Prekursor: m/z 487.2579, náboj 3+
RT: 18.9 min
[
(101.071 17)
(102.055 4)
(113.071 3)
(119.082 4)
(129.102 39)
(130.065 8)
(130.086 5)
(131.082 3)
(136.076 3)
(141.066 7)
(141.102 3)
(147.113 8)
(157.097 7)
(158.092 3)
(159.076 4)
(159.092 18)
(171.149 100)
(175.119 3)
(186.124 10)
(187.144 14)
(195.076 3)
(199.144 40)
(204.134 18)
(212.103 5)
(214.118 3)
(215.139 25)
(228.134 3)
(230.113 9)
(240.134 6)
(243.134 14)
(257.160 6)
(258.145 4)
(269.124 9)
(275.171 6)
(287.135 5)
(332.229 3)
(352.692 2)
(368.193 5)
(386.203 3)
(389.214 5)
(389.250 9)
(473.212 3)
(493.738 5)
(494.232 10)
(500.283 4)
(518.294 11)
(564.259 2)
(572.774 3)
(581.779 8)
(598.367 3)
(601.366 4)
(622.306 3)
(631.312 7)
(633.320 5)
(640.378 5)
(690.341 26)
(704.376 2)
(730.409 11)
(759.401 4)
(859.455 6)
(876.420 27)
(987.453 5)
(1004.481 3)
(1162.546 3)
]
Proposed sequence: VVVGTQWGDEGKGK (prob. 99%)
Share of listed intensity explained: 75%
Bond coverage: 11 of 13
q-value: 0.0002
Species: Acetivibrio thermocellus
Observed mass: 1458.752 Da
Order not shown by the fragments: G4-T5
Labelled peaks: 147.113 (y_1 +K) | 204.134 (y_2 +G) | 332.229 (y_3 +K) | 389.250 (y_4 +G) | 518.294 (y_5 +E) | 633.320 (y_6 +D) | 690.341 (y_7 +G) | 876.420 (y_8 +W) | 1004.481 (y_9 +Q) | 1162.546 (y_11 +GT) | 581.779 (y_11(2+)) | 631.312 (y_12(2+) +V) | 199.144 (b_2 +VV) | 129.102 (y_1-H2O) | 130.086 (y_1-NH3) | 186.124 (y_2-H2O) | 500.283 (y_5-H2O) | 987.453 (y_9-NH3) | 493.738 (y_9-H2O(2+)) | 494.232 (y_9-NH3(2+)) | 572.774 (y_11-H2O(2+)) | 622.306 (y_12-H2O(2+)) | 171.149 (a_2) | 131.082 (int GT-CO) | 141.066 (int GT-H2O) | 157.097 (int VG) | 159.076 (int GT) | 212.103 (int TQ-H2O) | 230.113 (int TQ) | 240.134 (int VGT-H2O) | 258.145 (int VGT) | 269.124 (int GTQ-H2O) | 287.135 (int GTQ) | 386.203 (int VGTQ) | 473.212 (int GTQW) | 101.071 (imm Q) | 102.055 (imm E) | 159.092 (imm W)

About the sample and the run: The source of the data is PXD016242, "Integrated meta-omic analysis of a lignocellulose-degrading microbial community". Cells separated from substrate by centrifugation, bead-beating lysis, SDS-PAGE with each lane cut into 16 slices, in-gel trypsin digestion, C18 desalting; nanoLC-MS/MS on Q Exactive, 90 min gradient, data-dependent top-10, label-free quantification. The sample: organism: SEM1b microbial consortium (Ruminiclostridium thermocellum, Coprothermobacter proteolyticus, Methanothermobacter thermautotrophicus and others); material: cells from culture; medium: spruce cellulose medium; time: 23 h. Proteins were subjected to digestion with trypsin. Spectra were recorded on Q Exactive using HCD fragmentation.